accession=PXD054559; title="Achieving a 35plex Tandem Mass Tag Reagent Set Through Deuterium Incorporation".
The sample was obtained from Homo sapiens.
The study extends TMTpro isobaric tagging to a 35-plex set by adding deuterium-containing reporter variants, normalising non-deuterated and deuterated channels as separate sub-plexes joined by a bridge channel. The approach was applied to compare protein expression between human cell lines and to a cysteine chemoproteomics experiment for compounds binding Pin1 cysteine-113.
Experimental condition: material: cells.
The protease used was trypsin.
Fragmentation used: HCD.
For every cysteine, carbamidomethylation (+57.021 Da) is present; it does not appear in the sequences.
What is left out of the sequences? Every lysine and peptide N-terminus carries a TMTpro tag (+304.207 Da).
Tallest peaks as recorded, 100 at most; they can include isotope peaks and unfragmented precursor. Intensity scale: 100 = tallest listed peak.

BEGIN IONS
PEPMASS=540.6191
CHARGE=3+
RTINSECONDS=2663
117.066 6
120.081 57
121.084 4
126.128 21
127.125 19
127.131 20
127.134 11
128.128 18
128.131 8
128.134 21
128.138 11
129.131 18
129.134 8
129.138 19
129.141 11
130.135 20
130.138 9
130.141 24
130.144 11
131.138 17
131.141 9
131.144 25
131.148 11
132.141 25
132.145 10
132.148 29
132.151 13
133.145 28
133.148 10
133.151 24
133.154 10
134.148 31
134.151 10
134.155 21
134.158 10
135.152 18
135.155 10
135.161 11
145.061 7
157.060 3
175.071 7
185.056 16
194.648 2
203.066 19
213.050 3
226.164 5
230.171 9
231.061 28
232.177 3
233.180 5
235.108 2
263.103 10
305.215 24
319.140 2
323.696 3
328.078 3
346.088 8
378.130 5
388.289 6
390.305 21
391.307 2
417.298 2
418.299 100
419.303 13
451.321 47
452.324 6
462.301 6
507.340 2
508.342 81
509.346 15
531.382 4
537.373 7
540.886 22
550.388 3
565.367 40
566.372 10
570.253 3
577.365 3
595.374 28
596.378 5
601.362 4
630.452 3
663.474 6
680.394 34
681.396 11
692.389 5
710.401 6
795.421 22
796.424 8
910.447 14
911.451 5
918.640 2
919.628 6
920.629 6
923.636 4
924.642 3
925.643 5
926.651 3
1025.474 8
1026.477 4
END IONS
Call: LFDDDDSGK
Reliability: confident, 99%
Other contenders: none
Modifications: only the fixed ones | Theoretical neutral mass: 1618.8336 Da | Precursor mass error: +1.2 ppm | Share of listed intensity explained: 91% | Bonds covered: 8 of 8 | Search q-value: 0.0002 | Species: Homo sapiens | Precursor neutral mass: 1618.835 Da | Order not fixed by the main ion series: none
Peaks accounted for: b1 at 418.30 | y2 at 508.34 | imm F at 120.08 | y1 at 451.32 | b2 at 565.37 | b3 at 680.39 | tag reporter at 134.15 | tag reporter at 132.15 | internal-DD at 231.06 | y3 at 595.37 | tag reporter at 133.15 | tag reporter at 132.14 | tag reporter at 131.14 | cleaved tag at 305.22 | tag reporter at 133.15 | tag reporter at 130.14 | b4 at 795.42 | a1 at 390.31 | tag reporter at 134.16 | tag reporter at 126.13 | tag reporter at 128.13 | tag reporter at 130.14 | tag reporter at 127.13 | tag reporter at 129.14 | tag reporter at 127.13 | internal-DS at 203.07 | tag reporter at 129.13 | tag reporter at 135.15 | tag reporter at 128.13 | tag reporter at 131.14 | internal-DS-H2O at 185.06 | y2 M+1 at 509.35 | b5 at 910.45 | b1 M+1 at 419.30 | tag reporter at 132.15 | tag reporter at 129.14 | tag reporter at 130.14 | tag reporter at 127.13 | tag reporter at 135.16 | tag reporter at 128.14 | b3 M+1 at 681.40 | tag reporter at 131.15 | tag reporter at 134.16 | tag reporter at 132.15 | tag reporter at 134.15 | tag reporter at 133.15 | internal-FD at 263.10 | b2 M+1 at 566.37 | tag reporter at 135.16 | tag reporter at 133.15 | tag reporter at 130.14 | tag reporter at 131.14 | tag reporter at 129.13 | b6 at 1025.47 | internal-DDD at 346.09 | tag reporter at 128.13 | b4 M+1 at 796.42 | internal-DS-CO at 175.07 | a2 at 537.37 | internal-SG at 145.06 | y4 at 710.40 | internal-SG-CO at 117.07 | y1 M+1 at 452.32 | y3 M+1 at 596.38 | y4-H2O at 692.39 | y1 2+ at 226.16 | b5 M+1 at 911.45 | internal-FDD at 378.13 | b6 M+1 at 1026.48 | imm F M+1 at 121.08 | y3-H2O at 577.37 | internal-FD-CO at 235.11 | a1 M+1 at 391.31